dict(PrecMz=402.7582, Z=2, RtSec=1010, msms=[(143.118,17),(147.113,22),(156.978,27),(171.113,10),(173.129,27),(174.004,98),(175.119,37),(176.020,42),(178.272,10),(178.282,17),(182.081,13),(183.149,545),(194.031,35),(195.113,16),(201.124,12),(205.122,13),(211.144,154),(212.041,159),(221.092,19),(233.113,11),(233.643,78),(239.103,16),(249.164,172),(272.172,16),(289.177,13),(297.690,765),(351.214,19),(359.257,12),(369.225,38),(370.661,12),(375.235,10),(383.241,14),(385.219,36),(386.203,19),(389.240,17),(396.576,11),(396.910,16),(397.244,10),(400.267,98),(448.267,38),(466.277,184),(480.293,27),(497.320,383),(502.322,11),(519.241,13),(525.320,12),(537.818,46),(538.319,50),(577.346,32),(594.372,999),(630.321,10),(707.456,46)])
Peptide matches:
1. PLPPPRK: 0.98
Mods: none
Matched intensity: 74%
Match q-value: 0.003
Termini: one end was not made by the enzyme
Order not fixed by the main ion series: P5-R6
Explained peaks:
* 147.113 = y1
* 183.149 = a2
* 195.113 = internal PP
* 211.144 = b2
* 249.164 = y4^2+
* 289.177 = y5-NH3^2+
* 297.690 = y5^2+
* 351.214 = internal PPR
* 383.241 = y3-NH3
* 400.267 = y3
* 448.267 = internal PPPR
* 480.293 = y4-NH3
* 497.320 = y4
* 577.346 = y5-NH3
* 594.372 = y5
* 707.456 = y6

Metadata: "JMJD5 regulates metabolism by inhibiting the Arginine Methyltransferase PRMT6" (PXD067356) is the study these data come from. The study's record names Homo sapiens and Mus musculus. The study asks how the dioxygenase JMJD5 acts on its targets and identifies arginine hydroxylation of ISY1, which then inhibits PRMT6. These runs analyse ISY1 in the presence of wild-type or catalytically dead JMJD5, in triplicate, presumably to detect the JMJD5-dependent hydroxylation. Sample details: genotype: JMJD5 catalytically dead mutant. Enzyme: trypsin. Instrument = Orbitrap Fusion Lumos; fragmentation = HCD.